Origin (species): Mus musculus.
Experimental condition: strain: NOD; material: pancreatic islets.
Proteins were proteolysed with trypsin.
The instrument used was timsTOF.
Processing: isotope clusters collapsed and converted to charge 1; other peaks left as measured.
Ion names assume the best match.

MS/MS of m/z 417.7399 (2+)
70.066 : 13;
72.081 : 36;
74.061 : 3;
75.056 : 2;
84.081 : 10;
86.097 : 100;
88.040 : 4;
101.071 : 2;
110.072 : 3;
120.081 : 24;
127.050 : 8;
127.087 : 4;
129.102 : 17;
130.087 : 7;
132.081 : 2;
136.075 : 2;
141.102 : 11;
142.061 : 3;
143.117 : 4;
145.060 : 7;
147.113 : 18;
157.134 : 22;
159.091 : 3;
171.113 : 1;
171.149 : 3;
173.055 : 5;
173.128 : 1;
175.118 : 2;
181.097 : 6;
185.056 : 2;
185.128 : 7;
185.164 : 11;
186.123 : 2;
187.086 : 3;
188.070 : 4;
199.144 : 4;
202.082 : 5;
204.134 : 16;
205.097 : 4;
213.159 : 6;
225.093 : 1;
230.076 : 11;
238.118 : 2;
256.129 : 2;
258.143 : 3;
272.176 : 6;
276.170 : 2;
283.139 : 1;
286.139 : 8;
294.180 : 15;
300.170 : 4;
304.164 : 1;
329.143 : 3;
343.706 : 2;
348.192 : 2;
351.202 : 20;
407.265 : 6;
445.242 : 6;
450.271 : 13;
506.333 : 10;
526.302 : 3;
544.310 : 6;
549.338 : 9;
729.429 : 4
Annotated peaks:
y1 147.11
y2 294.18
y3 407.27
y4 506.33
b1 173.06
b2 230.08
b3 329.14
y1-H2O 129.10
y1-NH3 130.09
y2-H2O 276.17
a1 145.06
a2 202.08
int VV-CO 171.15
int VL-CO 185.16
int VV 199.14
int VL 213.16
imm(V) 72.08
imm(K-NH3) 84.08
imm(L/I) 86.10
imm(D) 88.04
imm(F) 120.08
Match: (+57.02)-DGVVLFK
Chance of being right: 0.80
Alternative assignments: D(+57.02)GVVLFK [0.05]
Same sequence; the site is what is uncertain.
Protein: Protein disulfide-isomerase (P4hb, P09103) | Location: 203-209
Likely co-fragmented peptide: DGLVVFGK [z=2] - y2 204.13, b3 286.14, y3 351.20, y4 450.27, y5 549.34